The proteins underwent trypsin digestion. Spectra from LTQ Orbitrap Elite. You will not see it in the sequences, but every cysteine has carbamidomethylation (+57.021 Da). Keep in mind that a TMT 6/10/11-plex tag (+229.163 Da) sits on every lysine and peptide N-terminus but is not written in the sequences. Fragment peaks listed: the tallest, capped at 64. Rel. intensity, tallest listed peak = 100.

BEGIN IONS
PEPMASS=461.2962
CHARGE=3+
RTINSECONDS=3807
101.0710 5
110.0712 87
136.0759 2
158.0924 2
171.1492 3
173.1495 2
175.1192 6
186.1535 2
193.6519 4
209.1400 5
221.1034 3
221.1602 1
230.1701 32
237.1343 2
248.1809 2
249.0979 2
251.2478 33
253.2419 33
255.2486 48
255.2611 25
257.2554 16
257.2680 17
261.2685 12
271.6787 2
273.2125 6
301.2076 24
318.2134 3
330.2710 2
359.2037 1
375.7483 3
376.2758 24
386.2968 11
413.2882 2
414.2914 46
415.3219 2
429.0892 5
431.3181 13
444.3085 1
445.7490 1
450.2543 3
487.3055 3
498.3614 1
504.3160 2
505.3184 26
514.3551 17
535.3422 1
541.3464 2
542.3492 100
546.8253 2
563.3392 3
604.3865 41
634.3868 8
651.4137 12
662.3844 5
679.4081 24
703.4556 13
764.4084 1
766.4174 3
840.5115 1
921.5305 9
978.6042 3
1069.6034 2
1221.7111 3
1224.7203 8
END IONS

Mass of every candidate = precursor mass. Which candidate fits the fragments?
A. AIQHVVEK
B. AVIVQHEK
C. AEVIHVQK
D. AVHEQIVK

A
Series b and y, matched ions: 9 for A, 3 for B, 2 for C and 2 for D.

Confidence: 0.90
Ion assignments: 101.0710 is imm(Q), 110.0712 is imm(H), 209.1400 is int HV-28, 230.1701 is intact tag, 237.1343 is int HV, 273.2125 is a1, 301.2076 is b1, 376.2758 is y1, 386.2968 is a2, 414.2914 is b2, 487.3055 is y2-18, 505.3184 is y2, 514.3551 is a3, 542.3492 is b3, 604.3865 is y3, 651.4137 is a4, 662.3844 is b4-17, 679.4081 is b4, 703.4556 is y4, 840.5115 is y5